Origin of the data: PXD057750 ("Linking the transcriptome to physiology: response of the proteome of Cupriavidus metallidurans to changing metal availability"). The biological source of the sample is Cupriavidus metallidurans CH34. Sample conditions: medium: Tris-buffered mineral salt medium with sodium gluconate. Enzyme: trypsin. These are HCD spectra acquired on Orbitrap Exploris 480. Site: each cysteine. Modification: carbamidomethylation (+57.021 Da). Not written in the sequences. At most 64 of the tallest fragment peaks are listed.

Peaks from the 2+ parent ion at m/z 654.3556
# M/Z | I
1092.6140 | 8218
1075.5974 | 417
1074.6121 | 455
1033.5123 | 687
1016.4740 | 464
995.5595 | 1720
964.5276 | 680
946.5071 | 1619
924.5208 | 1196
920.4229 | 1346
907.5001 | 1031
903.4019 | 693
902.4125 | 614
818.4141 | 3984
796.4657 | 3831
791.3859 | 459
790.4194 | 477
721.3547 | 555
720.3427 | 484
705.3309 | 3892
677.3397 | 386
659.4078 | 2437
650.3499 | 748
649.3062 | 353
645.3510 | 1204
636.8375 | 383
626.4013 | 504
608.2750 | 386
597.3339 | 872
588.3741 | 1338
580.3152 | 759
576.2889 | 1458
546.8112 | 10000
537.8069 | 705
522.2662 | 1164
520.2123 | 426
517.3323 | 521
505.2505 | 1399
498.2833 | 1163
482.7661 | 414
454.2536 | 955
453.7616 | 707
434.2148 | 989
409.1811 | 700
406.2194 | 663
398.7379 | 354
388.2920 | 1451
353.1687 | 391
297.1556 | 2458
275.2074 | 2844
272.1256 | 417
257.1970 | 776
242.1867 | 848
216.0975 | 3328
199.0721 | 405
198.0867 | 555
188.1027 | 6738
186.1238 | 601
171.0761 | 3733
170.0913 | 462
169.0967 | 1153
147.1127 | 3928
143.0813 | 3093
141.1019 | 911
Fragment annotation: y_1+ +K = 147.1127, y_2+ +K = 275.2074, y_3+ +I = 388.2920, y_4+ +E = 517.3323, y_5+ +A = 588.3741, y_6+ +A = 659.4078, y_7+ +H = 796.4657, y_7++ = 398.7379, y_8+ +Q = 924.5208, y_9+ +A = 995.5595, y_9++ = 498.2833, y_10+ +P = 1092.6140, y_10++ = 546.8112, y_11++ +T = 597.3339, b_2+ +NT = 216.0975, b_6+ = 649.3062, b_7+ +A = 720.3427, b_8+ +A = 791.3859, b_9+ +E = 920.4229, b_10+ +I = 1033.5123, y_2-H2O+ = 257.1970, y_8-NH3+ = 907.5001, y_8-H2O++ = 453.7616, y_8-NH3++ = 454.2536, y_10-H2O+ = 1074.6121, y_10-NH3+ = 1075.5974, y_10-H2O++ = 537.8069, b_2-H2O+ = 198.0867, b_2-NH3+ = 199.0721, b_9-H2O+ = 902.4125, b_9-NH3+ = 903.4019, b_10-NH3+ = 1016.4740, a_2+ = 188.1027, p-H2O++ = 645.3510, internal-PA-CO = 141.1019, internal-AA = 143.0813, internal-PA = 169.0967, internal-IK = 242.1867, internal-AAE = 272.1256, internal-PAQ = 297.1556, internal-HAAE = 409.1811, internal-PAQH = 434.2148, internal-PAQHA = 505.2505, internal-PAQHAA = 576.2889
Proposed peptide: NTPAQHAAEIKK [secure]
Chemical formula: C56H94N18O18
Monoisotopic mass: 1306.6993 Da
Precursor error: -2.1 ppm
Matched intensity: 77%
Bond coverage: 11 of 11
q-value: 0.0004
Protein: Extra-cytoplasmic Solute Receptor protein (bug, Q1LR19)
Observed mass: 1306.697 Da